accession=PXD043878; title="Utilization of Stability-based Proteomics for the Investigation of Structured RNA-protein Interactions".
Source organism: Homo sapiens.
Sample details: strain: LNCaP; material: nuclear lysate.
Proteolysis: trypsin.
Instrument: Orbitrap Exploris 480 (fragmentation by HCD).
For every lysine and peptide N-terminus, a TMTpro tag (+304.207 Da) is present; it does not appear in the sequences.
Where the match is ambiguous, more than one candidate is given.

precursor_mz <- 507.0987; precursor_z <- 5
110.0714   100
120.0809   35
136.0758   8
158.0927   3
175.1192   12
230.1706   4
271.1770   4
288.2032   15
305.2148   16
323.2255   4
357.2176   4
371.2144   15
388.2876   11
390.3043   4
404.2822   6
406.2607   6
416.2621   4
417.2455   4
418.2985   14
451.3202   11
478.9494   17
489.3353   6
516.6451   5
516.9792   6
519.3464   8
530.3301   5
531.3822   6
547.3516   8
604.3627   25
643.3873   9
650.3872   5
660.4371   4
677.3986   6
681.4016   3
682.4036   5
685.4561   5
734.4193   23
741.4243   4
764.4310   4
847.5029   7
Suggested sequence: LADHFGGKLHLGFIEIR
Probability correct: 0.99
PTMs: only the fixed ones
Precursor error: -3.9 ppm
Explained intensity: 77%
Protein: Putative RNA-binding protein Luc7-like 2 (LUC7L2, Q9Y383)
Position in protein: 206-222
Taxon: Homo sapiens
Fragment ions: 110.07 [imm H] | 120.08 [imm F] | 604.36 [b3] | 734.42 [y6] | 478.95 [b8+++] | 305.21 [cleaved tag] | 288.20 [y2] | 371.21 [b4++] | 418.30 [b1] | 175.12 [y1] | 547.35 [int GGK] | 847.50 [y7] | 489.34 [b2] | 677.40 [y5] | 516.98 [b9+++ isotope] | 530.33 [y4] | 516.65 [b9+++] | 660.44 [int GGKL] | 741.42 [b4] | 417.25 [y3] | 271.18 [y2-NH3] | 390.30 [a1] | 158.09 [y1-NH3]